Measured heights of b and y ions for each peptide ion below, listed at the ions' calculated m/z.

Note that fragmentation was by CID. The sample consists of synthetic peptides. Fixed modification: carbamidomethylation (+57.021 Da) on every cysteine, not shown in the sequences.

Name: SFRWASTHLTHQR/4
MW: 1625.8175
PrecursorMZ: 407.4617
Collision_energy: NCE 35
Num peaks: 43
147.417 1 y3+++
152.092 1 y2++
175.119 2 y1
181.100 1 y4+++
196.108 1 b3++
220.622 6 y3++
235.108 6 b2
264.481 9 y6+++
271.146 3 y4++
289.148 5 b4++
303.178 15 y2
324.666 17 b5++
325.159 17 b8+++
327.688 23 y5++
350.853 5 y9+++
362.854 2 b9+++
368.182 3 b6++
391.209 6 b3
396.217 37 y6++
396.537 37 b10+++
418.706 2 b7++
440.236 8 y3
442.223 6 b11+++
446.741 16 y7++
464.913 100 y11+++
487.236 6 b8++
490.257 90 y8++
525.776 21 y9++
541.284 13 y4
543.778 3 b9++
577.288 5 b4
594.301 3 b10++
618.815 2 y10++
648.325 7 b5
654.368 8 y5
662.831 1 b11++
735.357 2 b6
770.400 1 y12++
791.427 1 y6
836.405 2 b7
892.475 1 y7
973.464 1 b8
979.507 1 y8

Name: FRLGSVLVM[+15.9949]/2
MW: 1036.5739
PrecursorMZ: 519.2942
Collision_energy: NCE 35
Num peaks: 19
166.053 32 y1
265.122 36 y2
281.161 1 b5++
304.177 7 b2
330.695 1 b6++
378.206 19 y3
387.237 2 b7++
417.261 2 b3
436.771 10 b8++
474.282 2 b4
477.274 3 y4
561.314 3 b5
564.306 1 y5
621.328 2 y6
660.383 26 b6
734.412 11 y7
773.467 61 b7
872.535 100 b8
890.513 1 y8

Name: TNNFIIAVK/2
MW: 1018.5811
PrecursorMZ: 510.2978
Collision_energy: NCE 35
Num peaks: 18
147.113 6 y1
216.098 45 b2
246.181 9 y2
317.218 39 y3
330.141 7 b3
345.731 1 y6++
402.753 4 y7++
430.302 36 y4
459.774 7 y8++
477.209 22 b4
543.386 52 y5
590.293 9 b5
690.455 44 y6
703.377 10 b6
774.414 4 b7
804.498 100 y7
873.483 17 b8
918.541 4 y8

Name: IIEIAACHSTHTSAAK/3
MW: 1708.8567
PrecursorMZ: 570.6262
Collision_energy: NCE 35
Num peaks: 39
218.150 1 y2
227.175 5 b2
239.137 1 y5++
289.187 1 y3
307.666 1 y6++
356.218 3 b3
358.190 1 y7++
376.219 1 y4
401.706 1 y8++
469.302 1 b4
470.236 1 y9++
477.267 1 y5
498.253 1 b9++
540.339 1 b5
548.776 1 b10++
550.251 2 y10++
585.770 3 y11++
611.376 1 b6
614.326 1 y6
617.306 1 b11++
621.288 13 y12++
667.830 1 b12++
677.830 16 y13++
711.346 1 b13++
715.373 1 y7
742.352 100 y14++
746.864 1 b14++
771.407 1 b7
782.383 1 b15++
798.894 10 y15++
802.405 1 y8
908.466 1 b8
939.464 1 y9
995.498 1 b9
1096.546 1 b10
1099.495 1 y10
1170.532 1 y11
1241.569 1 y12
1354.653 1 y13